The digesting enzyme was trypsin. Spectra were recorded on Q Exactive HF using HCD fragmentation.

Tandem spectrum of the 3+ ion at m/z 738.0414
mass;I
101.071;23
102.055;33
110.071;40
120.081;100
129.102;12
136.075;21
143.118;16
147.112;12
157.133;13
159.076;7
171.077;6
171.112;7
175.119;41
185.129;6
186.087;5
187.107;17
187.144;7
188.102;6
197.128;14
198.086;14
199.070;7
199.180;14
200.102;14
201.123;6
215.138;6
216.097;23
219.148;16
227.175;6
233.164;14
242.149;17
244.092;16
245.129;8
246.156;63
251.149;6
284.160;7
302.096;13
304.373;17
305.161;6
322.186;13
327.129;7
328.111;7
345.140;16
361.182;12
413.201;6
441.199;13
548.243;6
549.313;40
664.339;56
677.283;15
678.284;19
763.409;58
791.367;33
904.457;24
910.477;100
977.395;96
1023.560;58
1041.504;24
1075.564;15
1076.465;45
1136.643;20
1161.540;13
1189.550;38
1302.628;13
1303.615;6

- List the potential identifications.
  * FRDEEGQDVLLFVDNIFR, probability 99%

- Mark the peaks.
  {"y1": 175.119, "y2": 322.186, "y4": 549.313, "y5": 664.339, "y6": 763.409, "y7": 910.477, "y8": 1023.560, "y9": 1136.643, "b4": 548.243, "b5": 677.283, "b8": 977.395, "b9": 1076.465, "b10": 1189.550, "b11": 1302.628, "y2-NH3": 305.161, "int. GQ": 186.087, "int. LL-CO": 199.180, "int. QD-CO": 216.097, "int. LL": 227.175, "int. QD": 244.092, "imm. Q": 101.071, "imm. E": 102.055, "imm. F": 120.081}

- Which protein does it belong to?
  ATP synthase subunit beta (PCOR1329_LOCUS64406, A0ABN9W8K3, Prorocentrum cordatum), residues 312 to 329; it is shared, with other genes numbering 1.

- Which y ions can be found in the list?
  y1, y2, y4, y5, y6, y7, y8 and y9.